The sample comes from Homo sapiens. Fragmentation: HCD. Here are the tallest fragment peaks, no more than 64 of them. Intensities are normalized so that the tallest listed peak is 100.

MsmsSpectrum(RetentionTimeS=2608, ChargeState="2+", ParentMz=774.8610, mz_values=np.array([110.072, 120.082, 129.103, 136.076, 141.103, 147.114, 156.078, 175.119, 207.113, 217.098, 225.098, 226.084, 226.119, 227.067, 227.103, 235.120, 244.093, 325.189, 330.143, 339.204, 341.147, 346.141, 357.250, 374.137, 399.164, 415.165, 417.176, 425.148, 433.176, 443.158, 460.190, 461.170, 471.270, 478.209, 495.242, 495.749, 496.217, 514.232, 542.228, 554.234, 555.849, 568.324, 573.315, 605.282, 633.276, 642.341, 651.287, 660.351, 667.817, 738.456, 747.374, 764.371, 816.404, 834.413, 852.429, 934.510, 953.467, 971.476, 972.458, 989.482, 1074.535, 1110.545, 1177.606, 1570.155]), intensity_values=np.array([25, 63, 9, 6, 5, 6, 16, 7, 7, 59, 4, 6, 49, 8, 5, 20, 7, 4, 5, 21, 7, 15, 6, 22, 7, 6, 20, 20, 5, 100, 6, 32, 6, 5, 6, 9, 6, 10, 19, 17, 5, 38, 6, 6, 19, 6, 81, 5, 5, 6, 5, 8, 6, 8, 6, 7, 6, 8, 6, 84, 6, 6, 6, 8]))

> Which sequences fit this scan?
  [-17.0265]-QDFSVPQLPHSSSH (0.99)

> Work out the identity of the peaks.
110.072 = Imm-H | 120.082 = Imm-F | 156.078 = y1 | 225.098 = y2-H2O | 226.119 = int(PQ) | 227.067 = b2 | 235.120 = int(PH) | 325.189 = int(VPQ) | 330.143 = y3 | 339.204 = int(PQL) | 346.141 = a3 | 374.137 = b3 | 399.164 = y4-H2O | 417.176 = y4 | 433.176 = a4 | 443.158 = b4-H2O | 461.170 = b4 | 495.242 = y9++ | 496.217 = int(PHSSS) | 542.228 = b5-H2O | 554.234 = y5 | 573.315 = int(PQLPH) | 633.276 = y6-H2O | 651.287 = y6 | 660.351 = int(PQLPHS) | 764.371 = y7 | 971.476 = y9-H2O | 972.458 = y9-NH3 | 989.482 = y9

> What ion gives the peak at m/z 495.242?
Identity of m/z 495.242: y9++ - the last 9 residues (PQLPHSSSH), charge 2+.

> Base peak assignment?
That peak, m/z 443.158, is b4-H2O: the first 4 residues (QDFS), charge 1+ after loss of water.

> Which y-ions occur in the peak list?
y1, y3, y4, y5, y6, y7 and y9.